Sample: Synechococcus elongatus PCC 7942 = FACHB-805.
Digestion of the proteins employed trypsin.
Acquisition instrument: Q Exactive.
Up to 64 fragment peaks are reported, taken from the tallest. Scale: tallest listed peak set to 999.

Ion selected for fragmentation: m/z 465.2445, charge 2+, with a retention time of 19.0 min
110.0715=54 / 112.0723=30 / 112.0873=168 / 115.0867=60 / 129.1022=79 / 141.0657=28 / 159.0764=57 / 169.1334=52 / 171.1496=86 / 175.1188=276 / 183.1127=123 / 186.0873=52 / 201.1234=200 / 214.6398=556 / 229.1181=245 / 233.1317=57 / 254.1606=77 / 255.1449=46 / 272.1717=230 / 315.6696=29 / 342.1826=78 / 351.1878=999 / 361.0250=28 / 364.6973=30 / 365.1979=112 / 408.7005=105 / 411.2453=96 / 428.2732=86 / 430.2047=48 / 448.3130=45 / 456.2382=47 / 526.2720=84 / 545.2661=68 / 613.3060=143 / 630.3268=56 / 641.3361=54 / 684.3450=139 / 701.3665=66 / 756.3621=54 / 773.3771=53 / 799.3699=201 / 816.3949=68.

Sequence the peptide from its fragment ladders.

Charge 2+ and m/z 465.2445 put the neutral mass of the precursor at 928.474 Da.

y ladder, starting at 19.018 for water plus a proton, read from the C-terminus:
y1 175.1188: +156.1010 = R
y2 272.1717: +97.0529 = P
y3 428.2732: +156.1015 = R
y5 630.3268: +202.0536 = possibly D + S
y6 701.3665: +71.0397 = A
y7 816.3949: +115.0284 = D
From: last y ion; to: whole peptide (MH+); difference: 113.09 = L/I

Together the steps give LDA<gap 202.0536>RPR, with each open stretch written as its mass. Read L as L or I.

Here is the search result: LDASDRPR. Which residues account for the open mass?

202.0536 Da is SD, whose residues add up to 202.059.
Total: 928.473 Da calculated, 928.474 Da from the precursor.

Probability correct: 99%
Fragment assignments:
112.09  imm(R-NH3)
141.07  internal AS-H2O
159.08  internal AS
175.12  y(1)
201.12  a(2)
229.12  b(2)
254.16  y(2)-H2O
255.14  y(2)-NH3
272.17  y(2)
315.67  y(5)^2+
342.18  y(6)-H2O^2+
351.19  y(6)^2+
408.70  y(7)^2+
411.25  y(3)-NH3
428.27  y(3)
430.20  internal ASDR
456.24  p-H2O^2+
526.27  y(4)-NH3
613.31  y(5)-NH3
630.33  y(5)
684.35  y(6)-NH3
701.37  y(6)
799.37  y(7)-NH3
816.39  y(7)